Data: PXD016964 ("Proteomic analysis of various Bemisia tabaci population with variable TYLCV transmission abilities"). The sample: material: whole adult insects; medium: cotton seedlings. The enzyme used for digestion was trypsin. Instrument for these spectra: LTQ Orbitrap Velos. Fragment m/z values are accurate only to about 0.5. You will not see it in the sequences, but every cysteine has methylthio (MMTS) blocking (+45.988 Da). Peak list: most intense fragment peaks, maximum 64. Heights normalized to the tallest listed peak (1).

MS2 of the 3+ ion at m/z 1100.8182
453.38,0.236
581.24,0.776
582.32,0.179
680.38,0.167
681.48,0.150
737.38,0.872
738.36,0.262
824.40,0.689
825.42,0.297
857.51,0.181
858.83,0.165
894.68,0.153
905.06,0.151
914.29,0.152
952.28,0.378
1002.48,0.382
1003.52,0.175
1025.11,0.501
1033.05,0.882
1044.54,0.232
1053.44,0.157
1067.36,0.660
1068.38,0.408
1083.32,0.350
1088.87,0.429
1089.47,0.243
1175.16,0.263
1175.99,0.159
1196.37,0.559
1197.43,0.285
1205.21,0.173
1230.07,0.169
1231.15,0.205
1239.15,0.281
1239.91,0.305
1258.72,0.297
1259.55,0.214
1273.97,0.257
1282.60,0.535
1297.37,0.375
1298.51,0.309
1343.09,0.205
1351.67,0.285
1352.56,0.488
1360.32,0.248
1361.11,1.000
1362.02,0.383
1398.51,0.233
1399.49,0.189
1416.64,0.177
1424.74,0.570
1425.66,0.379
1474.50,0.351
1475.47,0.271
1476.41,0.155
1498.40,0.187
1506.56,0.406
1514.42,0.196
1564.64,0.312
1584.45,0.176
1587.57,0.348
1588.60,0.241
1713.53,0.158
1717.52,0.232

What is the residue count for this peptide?
28 residues in total.

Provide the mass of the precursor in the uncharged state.
Result 3299.433 Da; calc: (m/z − 1.00728) × 3.

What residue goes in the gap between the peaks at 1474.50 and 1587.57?
The distance between the peaks is 113.07, which fits the residue mass of leucine or isoleucine (L/I), 113.08.

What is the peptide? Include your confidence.
MTVAHMWFDNQIIEADTTEDQSGVQYDR
Match probability: 0.99

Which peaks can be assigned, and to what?
581.24: y4; 582.32: y4 13C; 680.38: y5; 737.38: y6; 738.36: y6 13C; 824.40: y7; 825.42: y7 13C; 857.51: y15²⁺; 858.83: b14²⁺; 894.68: b15²⁺; 914.29: y16²⁺; 952.28: y8; 1002.48: b17²⁺; 1053.44: b18²⁺; 1067.36: y9; 1068.38: y9 13C; 1175.16: b20²⁺; 1196.37: y10; 1197.43: y10 13C; 1230.07: b21-H2O²⁺; 1239.15: b21²⁺; 1282.60: b22²⁺; 1297.37: y11; 1298.51: y11 13C; 1351.67: b24-H2O²⁺; 1360.32: b24²⁺; 1398.51: y12; 1399.49: y12 13C; 1424.74: b25²⁺; 1474.50: b12; 1475.47: b12 13C; 1506.56: b26²⁺; 1584.45: y14; 1587.57: b13; 1588.60: b13 13C; 1713.53: y15

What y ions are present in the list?
y4, y5, y6, y7, y8, y9, y10, y11, y12, y14, y15 and y16.

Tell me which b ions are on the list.
b12, b13, b14, b15, b17, b18, b20, b21, b22, b24, b25 and b26.

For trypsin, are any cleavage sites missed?
There are none.

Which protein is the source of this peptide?
Sodium/potassium-transporting ATPase subunit alpha (BEMITA_LOCUS13084, A0A9P0G349), residues 425 to 452.